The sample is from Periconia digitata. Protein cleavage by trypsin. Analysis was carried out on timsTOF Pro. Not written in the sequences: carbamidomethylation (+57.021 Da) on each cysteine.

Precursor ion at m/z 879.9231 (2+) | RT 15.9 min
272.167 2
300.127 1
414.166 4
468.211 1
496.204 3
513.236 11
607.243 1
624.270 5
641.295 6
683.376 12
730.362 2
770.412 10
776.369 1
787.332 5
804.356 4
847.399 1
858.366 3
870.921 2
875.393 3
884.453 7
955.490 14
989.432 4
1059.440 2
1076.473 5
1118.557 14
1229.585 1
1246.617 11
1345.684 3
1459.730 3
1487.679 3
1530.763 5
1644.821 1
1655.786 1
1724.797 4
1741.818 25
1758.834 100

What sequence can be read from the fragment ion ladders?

The precursor ion at m/z 879.9231 carries charge 2+, so its neutral mass is 1757.832 Da.

y series, C-terminal end first, starting from the mass of water plus a proton (19.018):
y2 272.167: +253.149 = a gap that could be P + R
y? 683.376: +411.209 = unidentified residues
y? 770.412: +87.036 = S
y? 884.453: +114.041 = N
y? 955.490: +71.037 = A
y? 1118.557: +163.067 = Y
y? 1246.617: +128.060 = Q
y? 1345.684: +99.067 = V
y? 1459.730: +114.046 = N
y? 1530.763: +71.033 = A
y? 1644.821: +114.058 = N
Last y -> MH+ (whole peptide): 114.02 = N

b series from the N-terminal end, starting value H+ (1.007):
b? 300.127: +299.120 = unidentified residues
b? 414.166: +114.039 = N
b? 513.236: +99.070 = V
b? 641.295: +128.059 = Q
b? 804.356: +163.061 = Y
b? 875.393: +71.037 = A
b? 989.432: +114.039 = N
b? 1076.473: +87.041 = S
b? 1487.679: +411.206 = unidentified residues
MH+ minus water minus the last b ion: 253.15 = a gap that could be P + R

Combined: NNANVQYANS<gap 411.206><gap 253.149>. These steps give only the mass of each gap.

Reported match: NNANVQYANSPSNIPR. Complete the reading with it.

Gap 411.206 -> PSNI (411.212)
Gap 253.149 -> PR (253.154)
The peptide's calculated mass is 1757.845 Da.

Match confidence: 99%
Identified fragments: [(272.167, "y2"), (683.376, "y6"), (770.412, "y7"), (884.453, "y8"), (955.490, "y9"), (1118.557, "y10"), (1246.617, "y11"), (1345.684, "y12"), (1459.730, "y13"), (730.362, "y13²⁺"), (1530.763, "y14"), (1644.821, "y15"), (300.127, "b3"), (414.166, "b4"), (513.236, "b5"), (641.295, "b6"), (804.356, "b7"), (875.393, "b8"), (989.432, "b9"), (1076.473, "b10"), (1487.679, "b14"), (1229.585, "y11-NH3"), (496.204, "b5-NH3"), (624.270, "b6-NH3"), (787.332, "b7-NH3"), (858.366, "b8-NH3"), (1059.440, "b10-NH3"), (776.369, "a7"), (847.399, "a8"), (870.921, "precursor-H2O²⁺"), (1758.834, "precursor")]